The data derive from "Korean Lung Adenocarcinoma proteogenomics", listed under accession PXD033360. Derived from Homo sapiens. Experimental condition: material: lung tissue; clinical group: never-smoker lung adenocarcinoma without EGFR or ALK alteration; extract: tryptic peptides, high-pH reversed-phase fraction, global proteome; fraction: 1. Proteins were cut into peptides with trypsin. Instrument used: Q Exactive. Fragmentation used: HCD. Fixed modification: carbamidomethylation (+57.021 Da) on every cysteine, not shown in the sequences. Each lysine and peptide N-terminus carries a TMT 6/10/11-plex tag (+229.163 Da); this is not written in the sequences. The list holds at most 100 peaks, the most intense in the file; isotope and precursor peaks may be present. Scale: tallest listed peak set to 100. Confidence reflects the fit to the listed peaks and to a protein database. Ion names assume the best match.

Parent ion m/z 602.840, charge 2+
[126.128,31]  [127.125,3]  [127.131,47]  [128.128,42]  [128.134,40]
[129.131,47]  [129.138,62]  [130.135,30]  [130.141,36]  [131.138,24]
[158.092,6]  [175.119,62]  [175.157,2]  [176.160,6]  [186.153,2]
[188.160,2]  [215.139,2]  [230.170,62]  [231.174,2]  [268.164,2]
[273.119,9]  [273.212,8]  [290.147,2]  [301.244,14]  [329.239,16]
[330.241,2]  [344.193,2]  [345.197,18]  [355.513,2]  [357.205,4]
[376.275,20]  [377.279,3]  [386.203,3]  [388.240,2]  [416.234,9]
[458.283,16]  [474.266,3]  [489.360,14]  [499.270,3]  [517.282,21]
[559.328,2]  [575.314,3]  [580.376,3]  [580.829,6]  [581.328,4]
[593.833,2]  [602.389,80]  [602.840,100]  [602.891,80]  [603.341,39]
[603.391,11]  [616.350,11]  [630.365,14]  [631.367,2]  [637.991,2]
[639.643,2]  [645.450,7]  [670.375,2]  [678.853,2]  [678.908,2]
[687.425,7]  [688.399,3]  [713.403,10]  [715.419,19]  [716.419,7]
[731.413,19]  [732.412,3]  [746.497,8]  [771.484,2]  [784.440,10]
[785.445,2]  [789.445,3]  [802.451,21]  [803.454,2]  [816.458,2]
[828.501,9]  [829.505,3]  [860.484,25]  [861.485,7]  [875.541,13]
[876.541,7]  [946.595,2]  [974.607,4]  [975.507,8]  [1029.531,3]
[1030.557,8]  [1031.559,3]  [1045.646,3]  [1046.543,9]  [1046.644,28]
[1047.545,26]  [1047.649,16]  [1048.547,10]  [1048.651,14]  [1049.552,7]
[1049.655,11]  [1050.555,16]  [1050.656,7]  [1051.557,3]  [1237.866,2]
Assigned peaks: reporter ion at 126.128; reporter ion at 127.125; reporter ion at 127.131; reporter ion at 128.128; reporter ion at 128.134; reporter ion at 129.131; reporter ion at 129.138; reporter ion at 130.135; reporter ion at 130.141; reporter ion at 131.138; y1-NH3 at 158.092; y1 at 175.119; cleaved tag at 230.170; cleaved tag isotope at 231.174; y2-NH3 at 273.119; y2 at 290.147; b1 at 345.197; y3-NH3 at 386.203; a2 at 388.240; b2 at 416.234; y4 at 474.266; b3-H2O at 499.270; b3 at 517.282; y5 at 575.314; prec-H2O++ at 593.833; prec++ at 602.840; prec++ isotope at 603.341; b4 at 630.365; b4 isotope at 631.367; y6 at 688.399; b5-H2O at 713.403; b5 at 731.413; b5 isotope at 732.412; b6-H2O at 784.440; b6-H2O isotope at 785.445; y7 at 789.445; b6 at 802.451; b6 isotope at 803.454; y8 at 860.484; y8 isotope at 861.485; b8 at 1030.557; b8 isotope at 1031.559
Potential peptides:
1. DATLTALDR	0.99
Elemental formula: C48[13C]4H90N13[15N]O18
Monoisotopic mass: 1203.6662 Da
Intensity explained: 59%
Bond coverage: 8 of 8
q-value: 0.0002
From protein: Trifunctional enzyme subunit alpha, mitochondrial (HADHA, P40939)
Position in protein: 391-399
Species: Homo sapiens
Neutral mass: 1203.665 Da
Stretches of unproven order: none